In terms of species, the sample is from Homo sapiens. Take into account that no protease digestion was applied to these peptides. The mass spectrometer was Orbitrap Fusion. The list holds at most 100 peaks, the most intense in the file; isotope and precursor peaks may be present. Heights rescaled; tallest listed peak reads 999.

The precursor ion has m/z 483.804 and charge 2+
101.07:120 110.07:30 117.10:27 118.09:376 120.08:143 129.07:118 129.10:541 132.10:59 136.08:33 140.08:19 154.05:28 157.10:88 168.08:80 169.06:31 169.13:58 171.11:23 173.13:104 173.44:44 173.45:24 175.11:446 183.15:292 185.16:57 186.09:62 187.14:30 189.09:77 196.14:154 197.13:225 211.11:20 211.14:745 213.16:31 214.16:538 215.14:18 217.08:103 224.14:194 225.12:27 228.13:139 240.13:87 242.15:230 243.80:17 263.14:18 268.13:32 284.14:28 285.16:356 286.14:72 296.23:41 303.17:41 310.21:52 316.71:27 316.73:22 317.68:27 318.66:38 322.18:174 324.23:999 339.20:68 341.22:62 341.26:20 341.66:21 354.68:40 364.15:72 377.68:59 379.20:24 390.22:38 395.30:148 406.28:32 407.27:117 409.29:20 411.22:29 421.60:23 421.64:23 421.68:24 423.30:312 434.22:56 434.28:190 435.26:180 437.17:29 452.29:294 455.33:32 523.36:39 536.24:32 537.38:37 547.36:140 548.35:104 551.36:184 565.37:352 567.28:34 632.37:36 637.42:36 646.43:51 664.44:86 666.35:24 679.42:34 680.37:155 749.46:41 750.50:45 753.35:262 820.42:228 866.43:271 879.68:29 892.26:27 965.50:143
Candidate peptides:
- QIPLLVQGV (prob. 0.99)
Molecular formula: C45H79N11O12; Theoretical neutral mass: 965.5910 Da; Cleavages seen: 7 of 8; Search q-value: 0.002; Protein match: Talin-1 (TLN1, Q9Y490); Protein positions: 962-970; Taxon: Homo sapiens; Measured neutral mass: 965.593 Da; Order not fixed by the main ion series: Q1-I2
Peak annotations:
118.09: y1
157.10: y2-H2O
175.11: y2
214.16: a2
224.14: b2-H2O
225.12: b2-NH3
242.15: b2
285.16: y3-H2O
286.14: y3-NH3
303.17: y3
322.18: b3-NH3
324.23: internal-IPL
339.20: b3
341.22: internal-LVQ
423.30: internal-PLLV
434.28: b4-H2O
435.26: b4-NH3
452.29: b4
537.38: a5
547.36: b5-H2O
548.35: b5-NH3
551.36: internal-PLLVQ
565.37: b5
646.43: b6-H2O
664.44: b6